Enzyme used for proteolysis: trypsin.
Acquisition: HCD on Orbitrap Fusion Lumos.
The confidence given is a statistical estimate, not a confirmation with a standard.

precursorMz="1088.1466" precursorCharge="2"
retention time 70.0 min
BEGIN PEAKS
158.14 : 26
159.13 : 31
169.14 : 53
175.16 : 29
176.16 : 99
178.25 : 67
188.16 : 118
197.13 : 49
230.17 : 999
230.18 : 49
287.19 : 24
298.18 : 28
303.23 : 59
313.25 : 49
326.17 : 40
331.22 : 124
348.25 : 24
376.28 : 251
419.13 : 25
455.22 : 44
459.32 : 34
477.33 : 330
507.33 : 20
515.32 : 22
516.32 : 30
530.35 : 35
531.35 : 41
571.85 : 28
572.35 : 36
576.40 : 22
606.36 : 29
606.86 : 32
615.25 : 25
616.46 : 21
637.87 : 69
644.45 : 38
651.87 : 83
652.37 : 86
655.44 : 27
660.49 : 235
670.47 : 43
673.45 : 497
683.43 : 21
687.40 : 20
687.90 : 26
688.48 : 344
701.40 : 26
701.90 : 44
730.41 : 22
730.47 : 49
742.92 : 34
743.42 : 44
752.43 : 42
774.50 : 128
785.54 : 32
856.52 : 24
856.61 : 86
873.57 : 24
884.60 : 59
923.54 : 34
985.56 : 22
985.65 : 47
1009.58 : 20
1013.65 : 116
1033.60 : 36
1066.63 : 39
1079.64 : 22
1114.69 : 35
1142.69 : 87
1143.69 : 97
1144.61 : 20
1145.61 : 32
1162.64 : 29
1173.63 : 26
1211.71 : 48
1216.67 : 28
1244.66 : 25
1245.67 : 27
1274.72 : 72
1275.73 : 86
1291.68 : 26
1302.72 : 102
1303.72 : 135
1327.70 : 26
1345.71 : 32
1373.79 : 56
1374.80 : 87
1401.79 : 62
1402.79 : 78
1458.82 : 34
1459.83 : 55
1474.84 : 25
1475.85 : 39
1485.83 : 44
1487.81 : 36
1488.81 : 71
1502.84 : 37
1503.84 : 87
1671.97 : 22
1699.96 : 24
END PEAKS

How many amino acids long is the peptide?
Residues: 13.

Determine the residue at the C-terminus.
It is lysine (K).

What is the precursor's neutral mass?
2174.279 Da, the result of (m/z minus 1.00728) times 2.

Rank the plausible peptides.
(+229.16)-TK(+229.16)PVEEC(+57.02)VTPVTK(+229.16)
Match confidence: 0.99

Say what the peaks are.
169.14 = int(PV-28), 197.13 = int(PV), 230.17 = intact tag, 298.18 = int(VTP), 303.23 = a1, 326.17 = int(PVE), 331.22 = b1, 376.28 = y1, 419.13 = int(EEC(+57.02)), 455.22 = int(PVEE), 459.32 = y2-18, 477.33 = y2, 571.85 = b6^2, 572.35 = b6^2 M+1, 576.40 = y3, 615.25 = int(PVEEC(+57.02)), 651.87 = b7^2, 652.37 = b7^2 M+1, 655.44 = y4-18, 660.49 = a2, 670.47 = b2-18, 673.45 = y4, 683.43 = int(K(+229.16)PVE), 688.48 = b2, 701.40 = b8^2, 701.90 = b8^2 M+1, 742.92 = b9-18^2, 743.42 = b9-18^2 M+1, 774.50 = y5, 785.54 = b3, 856.61 = a4, 873.57 = y6, 884.60 = b4, 985.65 = a5, 1013.65 = b5, 1033.60 = y7, 1079.64 = precursor-17^2, 1114.69 = a6, 1142.69 = b6, 1143.69 = b6 M+1, 1145.61 = y8-17, 1162.64 = y8, 1274.72 = a7, 1275.73 = a7 M+1, 1291.68 = y9, 1302.72 = b7, 1303.72 = b7 M+1, 1373.79 = a8, 1374.80 = a8 M+1, 1401.79 = b8, 1402.79 = b8 M+1, 1474.84 = a9, 1475.85 = a9 M+1, 1487.81 = y11, 1502.84 = b9

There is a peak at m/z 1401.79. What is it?
The ion at m/z 1401.79 is b8, corresponding to the first 8 residues (TKPVEECV), charge 1+.

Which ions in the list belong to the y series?
y1, y2, y3, y4, y5, y6, y7, y8, y9 and y11.

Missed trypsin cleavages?
No, none.